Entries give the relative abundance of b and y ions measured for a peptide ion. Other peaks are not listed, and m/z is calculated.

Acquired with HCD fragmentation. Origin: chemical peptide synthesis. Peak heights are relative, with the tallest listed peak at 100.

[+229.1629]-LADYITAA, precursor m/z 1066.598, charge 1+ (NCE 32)
(343.25;22) "b1"
(414.29;16) "b2"
(529.32;100) "b3"
(692.38;72) "b4"
(805.47;43) "b5"
(906.51;24) "b6"
(977.55;11) "b7"

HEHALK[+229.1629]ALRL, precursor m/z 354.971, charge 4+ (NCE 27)
(132.10;3) "y1"
(202.59;24) "b3^2+"
(238.11;13) "b4^2+"
(267.11;13) "b2"
(288.20;4) "y2"
(294.65;3) "b5^2+"
(315.85;10) "b6^3+"
(339.53;4) "b7^3+"
(384.26;2) "y8^3+"
(401.29;5) "y3"
(404.17;23) "b3"
(415.29;100) "y5^2+"
(471.84;49) "y6^2+"
(472.32;43) "y4"
(475.20;20) "b4"
(507.36;33) "y7^2+"

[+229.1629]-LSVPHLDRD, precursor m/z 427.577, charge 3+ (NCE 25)
(290.15;8) "y2"
(328.16;17) "y5^2+"
(343.25;4) "b1"
(376.69;75) "y6^2+"
(382.24;30) "b5^2+"
(405.17;17) "y3"
(430.29;40) "b2"
(438.78;4) "b6^2+"
(496.29;3) "b7^2+"
(518.26;70) "y4"
(529.35;100) "b3"
(626.41;5) "b4"
(655.32;35) "y5"
(752.37;16) "y6"
(763.47;2) "b5"

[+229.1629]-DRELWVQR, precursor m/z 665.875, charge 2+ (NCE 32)
(175.12;80) "y1"
(345.20;30) "b1"
(493.78;100) "y7^2+"
(501.30;10) "b2"
(514.79;10) "b6^2+"
(578.82;30) "b7^2+"
(588.33;30) "y4"
(630.34;10) "b3"
(701.41;20) "y5"
(830.45;20) "y6"
(986.55;20) "y7"
(1028.57;10) "b6"
(1156.63;50) "b7"

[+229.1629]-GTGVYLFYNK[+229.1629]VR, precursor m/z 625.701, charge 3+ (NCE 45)
(175.12;62) "y1"
(274.19;7) "y2"
(316.23;3) "y3^2+"
(373.25;2) "y4^2+"
(388.24;11) "b2"
(445.26;57) "b3"
(454.78;1) "y5^2+"
(528.31;2) "y6^2+"
(544.33;100) "b4"
(584.86;2) "y7^2+"
(631.45;3) "y3"
(666.39;5) "y8^2+"
(707.39;80) "b5"
(744.43;1) "y10^2+"
(745.49;9) "y4"
(794.96;2) "y11^2+"
(801.46;1) "b10^2+"
(820.48;30) "b6"
(850.99;2) "b11^2+"
(908.55;15) "y5"
(967.55;12) "b7"
(1055.62;20) "y6"
(1130.61;3) "b8"
(1168.70;15) "y7"
(1244.65;3) "b9"
(1331.77;14) "y8"
(1430.84;2) "y9"
(1487.86;3) "y10"

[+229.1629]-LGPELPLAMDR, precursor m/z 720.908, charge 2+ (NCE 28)
(175.12;100) "y1"
(290.15;3) "y2"
(343.25;80) "b1"
(400.28;36) "b2"
(421.19;3) "y3"
(492.22;4) "y4"
(626.37;29) "b4"
(702.36;16) "y6"
(739.46;33) "b5"
(815.44;19) "y7"
(949.59;7) "b7"
(1020.63;9) "b8"
(1041.54;16) "y9"
(1098.56;43) "y10"
(1151.67;4) "b9"
(1266.70;32) "b10"

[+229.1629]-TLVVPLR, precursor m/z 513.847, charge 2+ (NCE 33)
(175.12;100) "y1"
(288.20;1) "y2"
(331.22;22) "b1"
(385.26;11) "y3"
(444.30;18) "b2"
(484.32;7) "y4"
(543.37;48) "b3"
(583.39;9) "y5"
(642.44;60) "b4"
(696.48;10) "y6"
(739.49;3) "b5"
(852.58;13) "b6"

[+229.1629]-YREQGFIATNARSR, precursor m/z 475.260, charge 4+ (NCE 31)
(175.12;33) "y1"
(388.21;67) "y7^2+"
(432.23;33) "b5^2+"
(444.75;100) "y8^2+"
(505.77;100) "b6^2+"
(518.29;33) "y9^2+"
(546.80;100) "y10^2+"
(562.31;100) "b7^2+"
(575.31;33) "b13^3+"
(597.83;100) "b8^2+"

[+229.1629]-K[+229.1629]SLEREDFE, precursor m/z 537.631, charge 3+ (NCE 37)
(148.06;62) "y1"
(294.22;38) "b1^2+"
(295.13;31) "y2"
(337.73;31) "b2^2+"
(394.28;54) "b3^2+"
(458.80;100) "b4^2+"
(658.88;23) "b7^2+"
(695.30;23) "y5"
(937.43;8) "y7"
(1024.46;23) "y8"

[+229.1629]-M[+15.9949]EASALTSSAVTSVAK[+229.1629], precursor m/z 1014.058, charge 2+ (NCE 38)
(376.28;100) "y1"
(377.21;14) "b1"
(447.31;100) "y2"
(506.25;17) "b2"
(546.38;31) "y3"
(577.29;10) "b3"
(633.41;48) "y4"
(664.32;14) "b4"
(734.46;56) "y5"
(735.35;17) "b5"
(833.53;22) "y6"
(848.44;13) "b6"
(904.57;15) "y7"
(949.49;5) "b7"
(991.60;17) "y8"
(1078.63;23) "y9"
(1123.55;2) "b9"
(1179.68;25) "y10"
(1194.59;3) "b10"
(1292.76;12) "y11"
(1363.80;11) "y12"
(1450.83;7) "y13"
(1521.87;4) "y14"
(1650.91;3) "y15"